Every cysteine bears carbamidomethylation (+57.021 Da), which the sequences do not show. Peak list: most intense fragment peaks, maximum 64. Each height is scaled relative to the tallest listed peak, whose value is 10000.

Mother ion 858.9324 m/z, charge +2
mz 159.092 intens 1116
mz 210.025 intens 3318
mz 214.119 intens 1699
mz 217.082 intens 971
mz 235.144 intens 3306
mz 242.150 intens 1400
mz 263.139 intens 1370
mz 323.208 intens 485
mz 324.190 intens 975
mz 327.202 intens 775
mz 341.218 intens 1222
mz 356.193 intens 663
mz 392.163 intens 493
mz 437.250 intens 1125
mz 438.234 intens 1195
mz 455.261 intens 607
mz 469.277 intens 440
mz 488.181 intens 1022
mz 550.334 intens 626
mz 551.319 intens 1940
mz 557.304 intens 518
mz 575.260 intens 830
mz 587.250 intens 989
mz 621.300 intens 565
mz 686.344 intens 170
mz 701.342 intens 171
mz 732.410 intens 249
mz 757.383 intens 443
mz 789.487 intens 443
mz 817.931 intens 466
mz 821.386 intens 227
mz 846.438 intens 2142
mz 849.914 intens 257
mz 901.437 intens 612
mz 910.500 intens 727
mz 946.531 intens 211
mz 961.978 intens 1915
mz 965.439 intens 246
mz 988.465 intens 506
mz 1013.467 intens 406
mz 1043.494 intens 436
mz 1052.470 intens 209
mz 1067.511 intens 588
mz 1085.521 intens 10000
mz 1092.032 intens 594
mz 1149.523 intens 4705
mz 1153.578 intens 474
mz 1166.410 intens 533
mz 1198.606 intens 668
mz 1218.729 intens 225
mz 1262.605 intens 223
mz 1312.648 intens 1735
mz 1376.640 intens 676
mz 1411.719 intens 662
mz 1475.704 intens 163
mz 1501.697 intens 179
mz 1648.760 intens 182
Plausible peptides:
1) QLVNLPSGSAEGEIM(ox)R	0.99
Mods: oxidation on M15; Explained intensity: 58%; From protein: Complement C5 isoform X1 (c5, A0A1S3PRG9); Observed mass: 1715.850 Da; Residues the ladder does not order: Q1-L2, G8-S9, A10-E11, E13-R16
Annotation:
mz 159.092 intens 1116 = ?
mz 210.025 intens 3318 = ?
mz 214.119 intens 1699 = ?
mz 217.082 intens 971 = ?
mz 235.144 intens 3306 = ?
mz 242.150 intens 1400 = b2
mz 263.139 intens 1370 = ?
mz 323.208 intens 485 = b3-H2O
mz 324.190 intens 975 = b3-NH3
mz 327.202 intens 775 = internal-LVN
mz 341.218 intens 1222 = b3
mz 356.193 intens 663 = ?
mz 392.163 intens 493 = ?
mz 437.250 intens 1125 = b4-H2O
mz 438.234 intens 1195 = b4-NH3
mz 455.261 intens 607 = b4
mz 469.277 intens 440 = ?
mz 488.181 intens 1022 = ?
mz 550.334 intens 626 = b5-H2O
mz 551.319 intens 1940 = b5-NH3
mz 557.304 intens 518 = y5-CH4SO
mz 575.260 intens 830 = y11++
mz 587.250 intens 989 = ?
mz 621.300 intens 565 = y5
mz 686.344 intens 170 = y6-CH4SO
mz 701.342 intens 171 = ?
mz 732.410 intens 249 = ?
mz 757.383 intens 443 = y7-CH4SO
mz 789.487 intens 443 = ?
mz 817.931 intens 466 = ?
mz 821.386 intens 227 = y7
mz 846.438 intens 2142 = ?
mz 849.914 intens 257 = p-H2O++
mz 901.437 intens 612 = y9-CH4SO
mz 910.500 intens 727 = ?
mz 946.531 intens 211 = ?
mz 961.978 intens 1915 = ?
mz 965.439 intens 246 = y9
mz 988.465 intens 506 = y10-CH4SO
mz 1013.467 intens 406 = ?
mz 1043.494 intens 436 = ?
mz 1052.470 intens 209 = y10
mz 1067.511 intens 588 = ?
mz 1085.521 intens 10000 = y11-CH4SO
mz 1092.032 intens 594 = ?
mz 1149.523 intens 4705 = y11
mz 1153.578 intens 474 = b12
mz 1166.410 intens 533 = ?
mz 1198.606 intens 668 = y12-CH4SO
mz 1218.729 intens 225 = ?
mz 1262.605 intens 223 = y12
mz 1312.648 intens 1735 = y13-CH4SO
mz 1376.640 intens 676 = y13
mz 1411.719 intens 662 = y14-CH4SO
mz 1475.704 intens 163 = y14
mz 1501.697 intens 179 = ?
mz 1648.760 intens 182 = ?

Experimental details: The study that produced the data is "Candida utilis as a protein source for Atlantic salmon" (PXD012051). Species sampled: Salmo salar. The sample: material: blood plasma. The peptides come from proteins digested with trypsin. MS instrument: Q Exactive.